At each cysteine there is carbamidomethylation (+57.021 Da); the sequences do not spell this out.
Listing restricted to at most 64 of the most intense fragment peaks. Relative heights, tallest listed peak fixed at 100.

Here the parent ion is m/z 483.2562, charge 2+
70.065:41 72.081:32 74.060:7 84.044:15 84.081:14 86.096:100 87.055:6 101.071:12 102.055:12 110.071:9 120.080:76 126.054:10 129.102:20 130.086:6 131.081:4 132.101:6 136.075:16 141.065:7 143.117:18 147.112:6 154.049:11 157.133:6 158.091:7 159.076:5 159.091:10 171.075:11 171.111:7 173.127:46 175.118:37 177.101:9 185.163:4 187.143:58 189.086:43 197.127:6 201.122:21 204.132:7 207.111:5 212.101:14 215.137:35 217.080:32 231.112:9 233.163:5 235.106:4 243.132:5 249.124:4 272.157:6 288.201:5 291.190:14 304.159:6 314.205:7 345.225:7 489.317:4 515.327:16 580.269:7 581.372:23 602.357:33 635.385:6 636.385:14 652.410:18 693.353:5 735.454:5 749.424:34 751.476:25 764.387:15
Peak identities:
immonium E-H2O	84.044
immonium L/I	86.096
immonium E	102.055
immonium F	120.080
y1-NH3	158.091
y1	175.118
a2	189.086
b2	217.080
y2	288.201
y3	345.225
y5	515.327
y6	602.357
y7	749.424
Possible identities:
  SEFSGLGLR, 99%
Mods: none; Molecular formula: C42H68N12O14; Theoretical neutral mass: 964.4978 Da; Precursor mass error: +0.1 ppm; Share of listed intensity explained: 39%; Cleavages seen: 6 of 8; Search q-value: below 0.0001; Protein match: Uncharacterized protein (PHATRDRAFT_43490, B7FSE2); Location: 609-617; Stretches of unproven order: S1-E2, G5-L6

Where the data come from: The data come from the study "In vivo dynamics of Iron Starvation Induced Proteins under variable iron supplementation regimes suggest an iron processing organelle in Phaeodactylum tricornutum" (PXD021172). Source species: Phaeodactylum tricornutum. Sample conditions: material: cells. Enzymatic digestion was performed using trypsin. The instrument used was Q Exactive Plus.